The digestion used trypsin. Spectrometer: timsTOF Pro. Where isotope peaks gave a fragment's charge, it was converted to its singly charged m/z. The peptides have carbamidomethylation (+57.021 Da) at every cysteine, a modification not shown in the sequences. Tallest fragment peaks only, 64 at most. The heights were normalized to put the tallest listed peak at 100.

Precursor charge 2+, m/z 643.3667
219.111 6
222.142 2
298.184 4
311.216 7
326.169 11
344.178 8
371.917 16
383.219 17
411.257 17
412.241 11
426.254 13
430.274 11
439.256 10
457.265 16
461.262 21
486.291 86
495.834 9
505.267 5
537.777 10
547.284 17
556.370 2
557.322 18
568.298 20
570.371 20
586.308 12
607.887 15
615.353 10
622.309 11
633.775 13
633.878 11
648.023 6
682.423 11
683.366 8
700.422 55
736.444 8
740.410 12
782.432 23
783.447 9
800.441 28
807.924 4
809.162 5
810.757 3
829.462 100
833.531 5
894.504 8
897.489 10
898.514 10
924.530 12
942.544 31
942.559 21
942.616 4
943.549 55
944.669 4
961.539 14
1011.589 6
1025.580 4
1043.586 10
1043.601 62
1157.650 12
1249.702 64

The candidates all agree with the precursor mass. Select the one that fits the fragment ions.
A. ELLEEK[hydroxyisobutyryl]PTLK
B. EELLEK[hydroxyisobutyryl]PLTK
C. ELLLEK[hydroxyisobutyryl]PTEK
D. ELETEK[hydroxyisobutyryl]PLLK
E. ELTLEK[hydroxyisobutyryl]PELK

Result: E, ELTLEK[hydroxyisobutyryl]PELK.

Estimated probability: 90%
Peak labels:
ion	m/z
y6	829.462
y4	486.291
y8	1043.601
y5	700.422
y7	942.544
b6	800.441
b6-18	782.432
b5-18	568.298
b4	457.265
y7-18	924.530
b5	586.308
b3-18	326.169
y5-18	682.423
b7	897.489
b4-18	439.256
b3	344.178
y8-18	1025.580